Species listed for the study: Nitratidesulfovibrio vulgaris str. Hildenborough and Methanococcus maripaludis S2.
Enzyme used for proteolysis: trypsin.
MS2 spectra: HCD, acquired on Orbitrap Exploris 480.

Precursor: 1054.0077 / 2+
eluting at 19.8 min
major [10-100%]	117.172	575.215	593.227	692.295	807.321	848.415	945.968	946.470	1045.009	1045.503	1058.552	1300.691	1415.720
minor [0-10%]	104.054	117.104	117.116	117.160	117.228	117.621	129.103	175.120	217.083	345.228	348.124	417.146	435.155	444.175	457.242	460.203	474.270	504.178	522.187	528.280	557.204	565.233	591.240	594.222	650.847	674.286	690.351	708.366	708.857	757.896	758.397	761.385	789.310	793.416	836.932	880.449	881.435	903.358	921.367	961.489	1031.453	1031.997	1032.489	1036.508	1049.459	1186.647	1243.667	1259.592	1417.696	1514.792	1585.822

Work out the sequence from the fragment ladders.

A neutral mass of 2106.001 Da follows from the precursor at m/z 1054.0077 with charge 2+.

y ions in order from the C-terminus, measured from water plus a proton (19.018):
y1 175.120: +156.102 = R
y3 345.228: +170.108 = perhaps A + V, or G + L/I (order unknown)
y4 474.270: +129.042 = E
y6 690.351: +216.081 = perhaps C + L/I, or D + T, or E + S (order unknown)
y7 761.385: +71.034 = A
y8 848.415: +87.030 = S
y9 961.489: +113.074 = L/I
y10 1058.552: +97.063 = P
y11 1186.647: +128.095 = K
y12 1243.667: +57.020 = G
y13 1300.691: +57.024 = G
y14 1415.720: +115.029 = D
y15 1514.792: +99.072 = V
y16 1585.822: +71.030 = A
Remaining mass between the last y ion and MH+: 521.19 = a gap, left open

b ions read from the N-terminal end; the starting point is a proton (1.007):
b2 217.083: +216.076 = perhaps C + L/I, or D + T, or E + S (order unknown)
b3 348.124: +131.041 = M
b4 435.155: +87.031 = S
b5 522.187: +87.032 = S
b6 593.227: +71.040 = A
b7 692.295: +99.068 = V
b8 807.321: +115.026 = D
b 921.367: +114.046 = tentatively N, or G + G
b 1049.459: +128.092 = K
b 1259.592: +210.133 = perhaps L/I + P (order unknown)

What the steps support is [216.076]MSSAVDGGKPLSA[216.081]E[170.108]R; they leave the rest open. Any L could be I.

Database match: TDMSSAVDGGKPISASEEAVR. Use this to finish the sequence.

216.076 Da is TD, whose residues add up to 216.075.
216.081 Da is SE, whose residues add up to 216.075.
170.108 Da is AV, whose residues add up to 170.106.
The peptide's calculated mass is 2105.990 Da.

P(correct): 0.99
Interpreted peaks:
- y1, 175.120
- y3, 345.228
- y4, 474.270
- y6, 690.351
- y7, 761.385
- y8, 848.415
- y9, 961.489
- y10, 1058.552
- y11, 1186.647
- y12, 1243.667
- y13, 1300.691
- y13++, 650.847
- y14, 1415.720
- y14++, 708.366
- y15, 1514.792
- y15++, 757.896
- y16, 1585.822
- y16++, 793.416
- y17++, 836.932
- y18++, 880.449
- y19++, 945.968
- b2, 217.083
- b3, 348.124
- b4, 435.155
- b5, 522.187
- b6, 593.227
- b7, 692.295
- b8, 807.321
- b10, 921.367
- b11, 1049.459
- b13, 1259.592
- y4-NH3, 457.242
- b4-H2O, 417.146
- b5-H2O, 504.178
- b6-H2O, 575.215
- b7-H2O, 674.286
- b8-H2O, 789.310
- b10-H2O, 903.358
- b11-H2O, 1031.453
- a6, 565.233
- p-H2O++, 1045.009
- p-NH3++, 1045.503
- M immonium, 104.054
- y15++ isotope, 758.397
- y19++ isotope, 946.470